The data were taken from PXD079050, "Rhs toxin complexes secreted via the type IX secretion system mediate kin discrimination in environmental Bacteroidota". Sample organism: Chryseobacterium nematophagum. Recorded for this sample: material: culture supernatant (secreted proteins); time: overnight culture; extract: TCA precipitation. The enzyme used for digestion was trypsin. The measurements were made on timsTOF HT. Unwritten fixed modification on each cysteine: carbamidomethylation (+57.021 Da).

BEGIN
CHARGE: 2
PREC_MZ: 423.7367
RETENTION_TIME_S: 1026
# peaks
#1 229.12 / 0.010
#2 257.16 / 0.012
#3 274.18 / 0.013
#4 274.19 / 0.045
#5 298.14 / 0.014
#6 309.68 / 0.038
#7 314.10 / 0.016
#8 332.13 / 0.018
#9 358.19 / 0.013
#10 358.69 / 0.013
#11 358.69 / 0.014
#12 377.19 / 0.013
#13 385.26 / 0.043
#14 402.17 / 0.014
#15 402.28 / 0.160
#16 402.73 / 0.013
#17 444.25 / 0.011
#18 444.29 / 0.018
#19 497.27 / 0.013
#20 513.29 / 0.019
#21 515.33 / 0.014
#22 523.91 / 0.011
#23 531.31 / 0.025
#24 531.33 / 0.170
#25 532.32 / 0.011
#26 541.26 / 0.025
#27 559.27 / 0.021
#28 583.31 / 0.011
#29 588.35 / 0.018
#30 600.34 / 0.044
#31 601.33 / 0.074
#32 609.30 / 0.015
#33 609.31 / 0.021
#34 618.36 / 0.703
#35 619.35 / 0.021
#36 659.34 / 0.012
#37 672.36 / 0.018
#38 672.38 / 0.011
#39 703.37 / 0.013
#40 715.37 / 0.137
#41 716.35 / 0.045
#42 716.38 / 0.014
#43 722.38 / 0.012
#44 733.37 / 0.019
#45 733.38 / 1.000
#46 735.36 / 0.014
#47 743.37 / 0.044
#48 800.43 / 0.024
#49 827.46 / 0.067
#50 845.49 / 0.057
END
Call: LDSEKVR
Reliability: 99%
PTMs: none; Elemental formula: C35H63N11O13; Calculated monoisotopic mass: 845.4607 Da; Precursor error: -2.2 ppm; Share of listed intensity explained: 76%; Bond coverage: 6 of 6; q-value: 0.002; Observed mass: 845.459 Da; Termini: one end was not made by the enzyme; Order not fixed by the main ion series: none
Marked peaks: 274.19 [y2 +VR]; 402.28 [y3 +K]; 531.33 [y4 +E]; 618.36 [y5 +S]; 309.68 [y5²⁺]; 733.38 [y6 +D]; 229.12 [b2 +LD]; 672.36 [b6]; 257.16 [y2-NH3]; 385.26 [y3-NH3]; 600.34 [y5-H2O]; 601.33 [y5-NH3]; 716.35 [y6-NH3]; 358.19 [y6-H2O²⁺]; 358.69 [y6-NH3²⁺]; 298.14 [b3-H2O]; 444.25 [internal SEKV]